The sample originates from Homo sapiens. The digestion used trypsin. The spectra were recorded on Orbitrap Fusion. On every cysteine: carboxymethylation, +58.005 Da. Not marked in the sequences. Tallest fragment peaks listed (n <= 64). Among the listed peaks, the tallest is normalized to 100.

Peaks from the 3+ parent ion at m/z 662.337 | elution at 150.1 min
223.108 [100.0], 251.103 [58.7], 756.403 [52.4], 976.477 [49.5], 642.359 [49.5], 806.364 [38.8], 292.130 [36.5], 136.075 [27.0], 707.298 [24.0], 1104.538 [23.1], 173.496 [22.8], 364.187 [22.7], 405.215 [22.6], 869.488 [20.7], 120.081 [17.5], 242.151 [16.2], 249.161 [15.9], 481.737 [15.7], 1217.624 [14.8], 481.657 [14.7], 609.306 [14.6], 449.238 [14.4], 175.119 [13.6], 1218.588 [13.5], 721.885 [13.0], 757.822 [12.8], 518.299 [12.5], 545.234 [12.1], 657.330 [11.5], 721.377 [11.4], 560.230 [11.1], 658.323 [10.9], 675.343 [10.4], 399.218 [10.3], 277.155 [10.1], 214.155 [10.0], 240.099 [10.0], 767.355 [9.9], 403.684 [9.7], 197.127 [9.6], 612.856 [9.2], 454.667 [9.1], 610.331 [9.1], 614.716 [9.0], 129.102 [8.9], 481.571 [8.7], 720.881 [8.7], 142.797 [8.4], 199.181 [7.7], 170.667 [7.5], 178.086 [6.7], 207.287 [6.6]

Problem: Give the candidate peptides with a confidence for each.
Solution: SYLYQILQGIVFCHSR - near certain

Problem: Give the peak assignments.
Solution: a(2) (223.11), b(2) (251.10), y(8) (976.48), y(6) (806.36), internal YQ (292.13), Y immonium (136.08), y(5) (707.30), y(9) (1104.54), b(3) (364.19), internal LYQ (405.22), F immonium (120.08), internal QI (242.15), internal YL-CO (249.16), y(10) (1217.62), y(10)++ (609.31), y(1) (175.12), y(12)-NH3++ isotope (721.89), internal LYQI (518.30), y(11)-NH3++ (657.33), y(12)-NH3++ (721.38), y(4) (560.23), internal YL (277.16), internal QI-CO (214.16), y(6)++ (403.68), y(12)-H2O++ (720.88)

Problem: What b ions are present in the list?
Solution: b2 and b3.

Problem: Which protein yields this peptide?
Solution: Cyclin-dependent kinase 1 (CDK1, P06493), residues 107 to 122.

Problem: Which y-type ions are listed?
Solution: y1, y4, y5, y6, y8, y9 and y10.

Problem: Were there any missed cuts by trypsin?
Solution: Zero missed sites.